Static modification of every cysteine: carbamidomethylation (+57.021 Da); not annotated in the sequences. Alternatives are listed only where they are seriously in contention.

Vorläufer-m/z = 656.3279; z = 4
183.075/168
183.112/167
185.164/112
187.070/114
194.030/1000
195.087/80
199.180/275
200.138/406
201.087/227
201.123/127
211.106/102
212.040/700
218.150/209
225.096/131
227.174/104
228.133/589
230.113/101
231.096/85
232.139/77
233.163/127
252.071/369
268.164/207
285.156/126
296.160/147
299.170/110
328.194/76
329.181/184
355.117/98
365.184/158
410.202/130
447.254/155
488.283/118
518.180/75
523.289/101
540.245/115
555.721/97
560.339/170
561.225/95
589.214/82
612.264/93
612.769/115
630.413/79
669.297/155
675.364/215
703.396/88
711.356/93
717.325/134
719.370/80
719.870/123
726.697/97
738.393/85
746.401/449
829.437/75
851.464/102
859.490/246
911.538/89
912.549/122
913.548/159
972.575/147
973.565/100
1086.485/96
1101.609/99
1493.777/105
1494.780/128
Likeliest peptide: EAINLAGCHYPGHTELLADLTQAK
Confidence: fairly confident
Other possibilities: -
PTMs: only the fixed ones; Elemental formula: C114H180N32O37S; Precursor error: -3.2 ppm; Intensity explained: 36%; Backbone bonds with an ion: 10 of 23; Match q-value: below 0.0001; Source protein: 4-hydroxythreonine-4-phosphate dehydrogenase (pdxA, A0A0K2G7I5); Location: 140-163; Observed mass: 2621.282 Da; Stretches of unproven order: E1-A2, I3-Y10, P11-T14, T21-Q22, A23-K24
Identified fragments:
b2-H2O+ 183.075
y2-H2O+ 200.138
b2+ 201.087
y2-NH3+ 201.123
y2+ 218.150
b3-H2O+ 296.160
int. AIN 299.170
y3-H2O+ 328.194
y3-NH3+ 329.181
int. GCH 355.117
b4-H2O+ 410.202
y4+ 447.254
int. GCHY 518.180
b5-H2O+ 523.289
y5+ 560.339
y6+ 675.364
y14-H2O++ 738.393
y7+ 746.401
y8+ 859.490
y9+ 972.575
y10+ 1101.609
y14+ 1493.777
y14+ M+1 1494.780

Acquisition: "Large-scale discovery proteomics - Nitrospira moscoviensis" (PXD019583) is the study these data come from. Sampled organism(s): Nitrospira moscoviensis. Sample details: run type: fraction series; strain: M-1; genome: NZ_CP011801.1; material: cells; medium: NOB mineral salts medium with nitrite; setting: membrane bioreactor, steady state; extract: soluble protein fraction, high pH reversed-phase fractionated; fraction: high pH fraction 6. Proteolysis was carried out with trypsin. Recorded on Q Exactive.